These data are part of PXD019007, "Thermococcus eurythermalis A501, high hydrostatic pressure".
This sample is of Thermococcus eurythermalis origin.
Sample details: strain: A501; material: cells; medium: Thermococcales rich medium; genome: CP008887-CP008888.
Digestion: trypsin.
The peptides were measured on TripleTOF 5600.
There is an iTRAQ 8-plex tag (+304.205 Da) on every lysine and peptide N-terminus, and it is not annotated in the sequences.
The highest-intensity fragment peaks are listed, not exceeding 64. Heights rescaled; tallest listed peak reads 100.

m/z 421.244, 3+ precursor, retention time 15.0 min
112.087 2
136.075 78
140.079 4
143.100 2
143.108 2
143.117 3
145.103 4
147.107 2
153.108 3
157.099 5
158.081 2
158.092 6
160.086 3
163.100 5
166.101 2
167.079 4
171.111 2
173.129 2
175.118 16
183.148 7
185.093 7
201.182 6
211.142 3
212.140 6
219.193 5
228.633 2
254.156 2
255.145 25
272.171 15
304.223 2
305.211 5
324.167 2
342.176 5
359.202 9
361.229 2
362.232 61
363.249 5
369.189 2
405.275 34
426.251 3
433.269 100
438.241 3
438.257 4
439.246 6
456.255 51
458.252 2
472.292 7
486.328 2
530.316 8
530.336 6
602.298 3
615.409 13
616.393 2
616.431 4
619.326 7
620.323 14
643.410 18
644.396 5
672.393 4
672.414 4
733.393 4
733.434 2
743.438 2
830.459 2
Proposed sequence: GAPLYPSPR, 99%
Modified residues: only the fixed ones; Monoisotopic mass: 1260.7133 Da; Explained intensity: 77%; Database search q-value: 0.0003; Neutral mass: 1260.710 Da; Order not shown by the fragments: none
Fragment matches:
b2: 433.269
Imm-Y: 136.075
b1: 362.232
y4: 456.255
a2: 405.275
y2-NH3: 255.145
b4: 643.410
y1: 175.118
y2: 272.171
a4: 615.409
y3: 359.202
b3: 530.316
y5: 619.326
internal-PS: 185.093
internal-PL-CO: 183.148
y1-NH3: 158.092
tag ion: 305.211
y3-NH3: 342.176
y4-H2O: 438.241
internal-PL: 211.142
y5-NH3: 602.298
y4(2+): 228.633
Imm-R-NH3: 112.087